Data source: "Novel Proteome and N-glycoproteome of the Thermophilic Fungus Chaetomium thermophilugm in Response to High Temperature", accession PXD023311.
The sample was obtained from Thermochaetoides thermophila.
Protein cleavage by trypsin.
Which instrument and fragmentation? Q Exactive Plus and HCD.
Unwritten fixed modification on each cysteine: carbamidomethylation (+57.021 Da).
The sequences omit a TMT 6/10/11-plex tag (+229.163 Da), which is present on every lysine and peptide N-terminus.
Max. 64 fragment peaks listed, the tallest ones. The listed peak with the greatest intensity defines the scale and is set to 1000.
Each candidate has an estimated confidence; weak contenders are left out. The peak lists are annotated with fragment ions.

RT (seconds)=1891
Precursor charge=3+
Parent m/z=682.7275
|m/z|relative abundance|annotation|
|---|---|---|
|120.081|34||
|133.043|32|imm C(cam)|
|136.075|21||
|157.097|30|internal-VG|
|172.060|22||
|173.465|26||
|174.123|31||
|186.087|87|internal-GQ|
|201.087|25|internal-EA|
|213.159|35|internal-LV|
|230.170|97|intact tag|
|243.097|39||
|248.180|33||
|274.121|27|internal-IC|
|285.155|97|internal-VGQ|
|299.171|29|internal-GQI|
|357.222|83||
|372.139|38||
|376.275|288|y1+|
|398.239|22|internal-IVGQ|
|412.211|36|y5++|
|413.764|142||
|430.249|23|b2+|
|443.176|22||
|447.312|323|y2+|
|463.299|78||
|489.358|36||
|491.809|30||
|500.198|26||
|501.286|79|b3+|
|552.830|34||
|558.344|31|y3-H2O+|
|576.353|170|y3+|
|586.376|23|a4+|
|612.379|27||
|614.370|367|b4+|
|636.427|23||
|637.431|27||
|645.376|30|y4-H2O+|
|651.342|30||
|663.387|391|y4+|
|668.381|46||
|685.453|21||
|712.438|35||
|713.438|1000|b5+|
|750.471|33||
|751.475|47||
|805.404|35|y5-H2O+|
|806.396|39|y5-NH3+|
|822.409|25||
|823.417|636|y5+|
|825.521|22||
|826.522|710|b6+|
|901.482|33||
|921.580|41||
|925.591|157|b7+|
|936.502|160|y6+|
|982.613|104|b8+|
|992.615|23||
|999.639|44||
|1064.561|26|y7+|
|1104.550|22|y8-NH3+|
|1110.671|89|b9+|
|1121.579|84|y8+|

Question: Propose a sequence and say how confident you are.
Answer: {"AEALVIVGQICSEAK": 0.99}

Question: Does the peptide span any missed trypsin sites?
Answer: No missed cleavages.

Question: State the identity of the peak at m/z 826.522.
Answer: Ion: b6+. m/z: 826.522. Corresponds to the first 6 residues (AEALVI), charge 1+.

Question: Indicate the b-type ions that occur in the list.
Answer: b2, b3, b4, b5, b6, b7, b8 and b9.